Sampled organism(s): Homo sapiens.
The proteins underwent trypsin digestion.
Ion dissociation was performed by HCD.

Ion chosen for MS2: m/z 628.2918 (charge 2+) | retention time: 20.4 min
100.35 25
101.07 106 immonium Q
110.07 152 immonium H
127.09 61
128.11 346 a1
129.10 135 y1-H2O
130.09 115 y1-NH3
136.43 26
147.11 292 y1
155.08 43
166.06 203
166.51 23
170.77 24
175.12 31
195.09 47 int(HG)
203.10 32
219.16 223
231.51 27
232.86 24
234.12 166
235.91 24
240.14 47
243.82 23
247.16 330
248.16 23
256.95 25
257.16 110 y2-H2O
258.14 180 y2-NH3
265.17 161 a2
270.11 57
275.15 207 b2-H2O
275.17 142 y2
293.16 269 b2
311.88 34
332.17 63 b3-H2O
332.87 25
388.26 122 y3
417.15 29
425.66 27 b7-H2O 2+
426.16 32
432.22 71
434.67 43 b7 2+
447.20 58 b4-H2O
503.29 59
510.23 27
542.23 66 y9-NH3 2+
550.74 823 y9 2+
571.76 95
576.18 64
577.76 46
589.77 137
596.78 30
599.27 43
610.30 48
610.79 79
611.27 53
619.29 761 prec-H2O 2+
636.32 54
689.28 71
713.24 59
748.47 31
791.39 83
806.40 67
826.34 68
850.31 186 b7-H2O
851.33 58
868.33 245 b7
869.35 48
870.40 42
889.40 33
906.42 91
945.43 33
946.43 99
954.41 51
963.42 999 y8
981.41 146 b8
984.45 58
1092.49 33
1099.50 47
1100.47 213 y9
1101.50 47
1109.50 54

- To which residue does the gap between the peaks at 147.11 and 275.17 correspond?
  The step is 128.06; glutamine (Q) has residue mass 128.06 and matches it.

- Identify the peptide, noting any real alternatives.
  (ac)-LHGDC(cam)QDLQK
Confidence: 99%

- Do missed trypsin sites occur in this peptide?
  There are none.

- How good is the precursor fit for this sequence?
  theoretical_mz=628.2904; error=+2.2 ppm.

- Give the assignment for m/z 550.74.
  The peak at m/z 550.74 is assigned to y9 2+, which represents the last 9 residues (HGDCQDLQK), charge 2+.